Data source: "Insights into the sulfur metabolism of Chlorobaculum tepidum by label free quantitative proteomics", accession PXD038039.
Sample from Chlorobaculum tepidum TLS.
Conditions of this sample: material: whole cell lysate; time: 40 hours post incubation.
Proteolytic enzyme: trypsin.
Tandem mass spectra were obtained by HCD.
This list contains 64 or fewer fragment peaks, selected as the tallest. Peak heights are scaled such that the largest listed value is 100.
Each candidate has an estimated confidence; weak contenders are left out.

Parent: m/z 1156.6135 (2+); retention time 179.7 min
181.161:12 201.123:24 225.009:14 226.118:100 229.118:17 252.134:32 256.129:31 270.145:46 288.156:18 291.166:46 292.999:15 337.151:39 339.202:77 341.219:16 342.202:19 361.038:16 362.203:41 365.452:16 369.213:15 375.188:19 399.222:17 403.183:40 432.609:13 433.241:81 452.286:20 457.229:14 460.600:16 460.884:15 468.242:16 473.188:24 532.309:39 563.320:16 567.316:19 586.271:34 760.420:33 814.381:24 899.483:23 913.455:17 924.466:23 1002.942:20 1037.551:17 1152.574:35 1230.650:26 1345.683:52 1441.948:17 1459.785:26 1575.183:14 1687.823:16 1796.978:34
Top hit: ISSVEPQLLDDELIDIVAASGK
Posterior probability: 0.90
Modified residues: none | Formula: C101H170N24O37 | Calculated monoisotopic mass: 2311.2159 Da | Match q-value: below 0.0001 | Organism: Chlorobaculum tepidum
Fragment matches: 433.241 y5, 339.202 internal-PQL, 1345.683 y13, 291.166 y3, 270.145 b3-18, 362.203 y4, 403.183 internal-SSVE, 532.309 y6, 1796.978 y17, 760.420 y8, 1230.650 y12, 201.123 b2, 473.188 internal-LDDE, 452.286 internal-PQLL, 342.202 internal-LLD, 567.316 internal-PQLLD, 288.156 b3, 399.222 internal-DIVA, 468.242 internal-EPQL, 369.213 b4-18, 457.229 internal-LLDD